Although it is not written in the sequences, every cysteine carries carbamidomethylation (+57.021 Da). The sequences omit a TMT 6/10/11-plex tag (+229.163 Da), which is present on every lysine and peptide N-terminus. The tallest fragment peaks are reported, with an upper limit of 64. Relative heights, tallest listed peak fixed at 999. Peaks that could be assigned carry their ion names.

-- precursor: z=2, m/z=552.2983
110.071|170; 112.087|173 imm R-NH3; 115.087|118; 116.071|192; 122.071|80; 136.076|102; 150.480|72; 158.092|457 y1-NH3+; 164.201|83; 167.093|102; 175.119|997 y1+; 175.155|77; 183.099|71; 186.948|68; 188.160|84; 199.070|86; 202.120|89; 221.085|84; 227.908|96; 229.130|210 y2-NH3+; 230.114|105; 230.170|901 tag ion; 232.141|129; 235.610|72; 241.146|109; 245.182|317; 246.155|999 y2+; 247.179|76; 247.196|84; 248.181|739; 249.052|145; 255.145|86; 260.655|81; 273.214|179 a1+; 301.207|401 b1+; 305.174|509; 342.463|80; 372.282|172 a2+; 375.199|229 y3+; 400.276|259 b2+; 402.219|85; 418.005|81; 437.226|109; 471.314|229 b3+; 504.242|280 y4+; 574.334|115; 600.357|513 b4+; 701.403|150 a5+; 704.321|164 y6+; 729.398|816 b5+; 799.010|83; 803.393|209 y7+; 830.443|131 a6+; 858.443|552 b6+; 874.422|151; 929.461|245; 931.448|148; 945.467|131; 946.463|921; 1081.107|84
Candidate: AVAEEEAR, probability 99%
Mods: only the fixed ones; Formula: C43[13C]4H79N12[15N]O17; Share of listed intensity explained: 56%; Cleavages seen: 7 of 7; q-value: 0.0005; Protein match: MICOS complex subunit MIC60 (IMMT, Q16891); Position in protein: 557-564; Organism: Homo sapiens; Termini: one end was not made by the enzyme; Order not fixed by the main ion series: none

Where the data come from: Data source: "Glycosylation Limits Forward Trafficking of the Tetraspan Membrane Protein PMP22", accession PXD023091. The sample is from Homo sapiens. Experimental condition: strain: HEK293; material: cell lysate; treatment: anti-myc co-immunoprecipitation (PMP22 bait); extract: anti-myc immunoprecipitate; method: TMT 6-plex, MudPIT LC-MS/MS. The enzyme used for digestion was trypsin. Fragmented by HCD.